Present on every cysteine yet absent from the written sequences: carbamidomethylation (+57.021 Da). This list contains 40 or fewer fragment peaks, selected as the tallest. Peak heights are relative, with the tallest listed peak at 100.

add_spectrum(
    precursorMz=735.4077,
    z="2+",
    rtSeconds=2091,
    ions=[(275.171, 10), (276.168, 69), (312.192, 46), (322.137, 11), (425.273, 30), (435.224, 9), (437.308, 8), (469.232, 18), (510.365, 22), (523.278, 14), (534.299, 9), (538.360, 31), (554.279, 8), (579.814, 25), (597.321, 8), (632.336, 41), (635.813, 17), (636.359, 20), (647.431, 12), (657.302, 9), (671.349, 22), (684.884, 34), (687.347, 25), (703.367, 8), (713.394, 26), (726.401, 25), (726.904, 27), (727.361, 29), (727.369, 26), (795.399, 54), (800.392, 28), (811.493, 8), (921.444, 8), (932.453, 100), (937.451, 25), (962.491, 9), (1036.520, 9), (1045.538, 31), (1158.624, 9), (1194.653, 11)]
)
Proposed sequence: TPLLLHYAGLDTR (near certain)
Theoretical neutral mass: 1468.8038 Da | Error: -2.0 ppm | Explained intensity: 63% | Bonds covered: 8 of 12 | Measured neutral mass: 1468.801 Da | Residues whose order the peaks leave open: A8-D11, T12-R13
Peak labels:
y(2): 276.168
b(3): 312.192
b(4): 425.273
a(5): 510.365
y(9)++: 523.278
b(5): 538.360
y(10)++: 579.814
y(6): 632.336
y(11)++: 636.359
y(12)++: 684.884
precursor-H2O++: 726.401
precursor-H2O++ isotope: 726.904
y(7): 795.399
y(8): 932.453
y(9): 1045.538
y(10): 1158.624
b(11): 1194.653

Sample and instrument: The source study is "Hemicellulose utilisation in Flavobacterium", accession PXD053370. In terms of species, the sample is from Flavobacterium sp. F52. The sample: strain: DSM2064 (UW101); material: whole cells; medium: minimal A medium with xyloglucan. Protease used: trypsin. Acquisition instrument: Orbitrap Fusion.